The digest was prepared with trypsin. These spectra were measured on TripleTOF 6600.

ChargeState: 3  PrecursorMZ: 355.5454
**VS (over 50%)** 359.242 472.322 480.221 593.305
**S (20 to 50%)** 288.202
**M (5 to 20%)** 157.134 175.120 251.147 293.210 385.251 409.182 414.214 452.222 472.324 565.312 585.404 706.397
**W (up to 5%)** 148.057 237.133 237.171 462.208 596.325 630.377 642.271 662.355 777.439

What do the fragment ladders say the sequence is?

For the precursor at m/z 355.5454 in charge state 3+, the neutral mass is 1063.614 Da.

y ladder, starting at 19.018 for water plus a proton, read from the C-terminus:
y1 175.120: +156.102 = R
y2 288.202: +113.082 = L/I
y3 359.242: +71.040 = A
y4 472.324: +113.082 = L/I
y5 585.404: +113.080 = L/I
The gap from the last y ion to the whole peptide (MH+) is 479.22, which corresponds to an open gap

b series from the N-terminal end, starting value H+ (1.007):
b2 237.133: +236.126 = perhaps H + V (order unknown)
b4 409.182: +172.049 = perhaps D + G (order unknown)
b5 480.221: +71.039 = A
b6 593.305: +113.084 = L/I
b7 706.397: +113.092 = L/I
b8 777.439: +71.042 = A
Last b -> MH+ - H2O (whole peptide): 269.17 = perhaps L/I + R (order unknown)

From these steps alone: [236.126][172.049]ALLALR. Leu and Ile weigh the same, so both are written L.

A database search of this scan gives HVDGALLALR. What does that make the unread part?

236.126: HV, 236.127 by calculation
172.049: DG, 172.048 by calculation
Peptide mass: 1063.614 Da (calculated).

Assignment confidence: very high
Peak annotations: 175.120 [y1], 237.133 [b2], 288.202 [y2], 293.210 [y5²⁺], 359.242 [y3], 409.182 [b4], 452.222 [a5], 462.208 [b5-H2O], 472.324 [y4], 480.221 [b5], 565.312 [a6], 585.404 [y5], 593.305 [b6], 706.397 [b7], 777.439 [b8]